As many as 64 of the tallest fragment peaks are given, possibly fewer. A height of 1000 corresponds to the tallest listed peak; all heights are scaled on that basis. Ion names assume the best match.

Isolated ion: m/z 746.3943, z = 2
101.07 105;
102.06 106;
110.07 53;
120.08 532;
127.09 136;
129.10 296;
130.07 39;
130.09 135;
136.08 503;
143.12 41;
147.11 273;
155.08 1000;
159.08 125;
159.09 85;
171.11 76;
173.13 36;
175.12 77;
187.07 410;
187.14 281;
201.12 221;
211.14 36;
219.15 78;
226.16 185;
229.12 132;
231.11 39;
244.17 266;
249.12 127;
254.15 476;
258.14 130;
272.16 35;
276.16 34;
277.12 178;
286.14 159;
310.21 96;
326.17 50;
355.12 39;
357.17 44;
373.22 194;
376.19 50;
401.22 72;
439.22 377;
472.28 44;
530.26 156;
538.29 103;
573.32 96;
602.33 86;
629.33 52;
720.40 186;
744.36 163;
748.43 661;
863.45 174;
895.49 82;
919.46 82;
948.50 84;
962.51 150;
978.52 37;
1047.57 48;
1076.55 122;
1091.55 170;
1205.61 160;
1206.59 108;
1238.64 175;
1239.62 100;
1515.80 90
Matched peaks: {"y(1) +K": 147.11, "y(2) +E": 276.16, "y(3) +Y": 439.22, "y(4) +V": 538.29, "y(6) +PL": 748.43, "y(7) +D": 863.45, "y(10) +FEV": 1238.64, "b(2) +PG": 155.08, "b(3) +V": 254.15, "b(4) +F": 401.22, "b(5) +E": 530.26, "b(6) +V": 629.33, "b(7) +D": 744.36, "y(1)-H2O": 129.10, "y(1)-NH3": 130.09, "y(2)-H2O": 258.14, "a(2)": 127.09, "a(3)": 226.16, "a(4)": 373.22, "internal EV-CO": 201.12, "internal PL": 211.14, "internal EV": 229.12, "internal FE-CO": 249.12, "internal FE": 277.12, "internal PLV": 310.21, "internal DPL": 326.17, "internal VFE": 376.19, "imm E": 102.06, "imm F": 120.08, "imm Y": 136.08}
Proposed peptide: PGVFEVDPLVYEK (90%)
Elemental formula: C71H106N14O21
Calculated monoisotopic mass: 1490.7657 Da
Precursor error: +5.6 ppm
Matched intensity: 65%
Cleavages seen: 10 of 12
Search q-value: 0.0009
Organism: Trypanosoma brucei
Cleavage: one end was not made by the enzyme
Order taken from the database: P1-G2, P8-L9

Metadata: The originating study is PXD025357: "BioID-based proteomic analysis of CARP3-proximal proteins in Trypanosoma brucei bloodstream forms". organism=Trypanosoma brucei. Sample conditions: material: cells; time: bloodstream form. Protease used: trypsin. The mass spectrometer was Q Exactive. The software merged each recognised isotope cluster into one peak at charge 1.